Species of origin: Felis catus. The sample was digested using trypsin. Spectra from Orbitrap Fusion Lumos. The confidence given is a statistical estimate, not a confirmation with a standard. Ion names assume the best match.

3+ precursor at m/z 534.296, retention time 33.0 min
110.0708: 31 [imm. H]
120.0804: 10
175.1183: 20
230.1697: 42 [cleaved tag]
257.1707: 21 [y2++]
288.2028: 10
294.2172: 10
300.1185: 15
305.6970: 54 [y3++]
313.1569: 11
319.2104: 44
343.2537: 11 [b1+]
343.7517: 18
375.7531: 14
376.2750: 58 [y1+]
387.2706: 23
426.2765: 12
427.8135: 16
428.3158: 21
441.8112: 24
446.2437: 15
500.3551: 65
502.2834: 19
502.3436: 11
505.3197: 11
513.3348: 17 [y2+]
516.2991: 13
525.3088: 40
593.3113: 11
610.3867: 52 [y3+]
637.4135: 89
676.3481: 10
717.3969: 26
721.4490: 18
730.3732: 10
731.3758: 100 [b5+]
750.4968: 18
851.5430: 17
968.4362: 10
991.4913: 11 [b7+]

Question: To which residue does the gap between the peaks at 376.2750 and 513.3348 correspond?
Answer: The spacing comes out at 137.0598. That corresponds to histidine (H), residue mass 137.0589.

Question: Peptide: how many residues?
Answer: The peptide has 10 residues.

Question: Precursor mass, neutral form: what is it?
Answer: 1599.866 Da, found by subtracting 1.00728 from the m/z and multiplying the difference by 3.

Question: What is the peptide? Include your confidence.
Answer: (tmt)-ISGEDPYPHK(tmt), very high

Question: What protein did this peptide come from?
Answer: Lysine--tRNA ligase (KARS1, A0ABI7W7T6), residues 117 to 126.

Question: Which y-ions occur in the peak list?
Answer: y1, y2 and y3.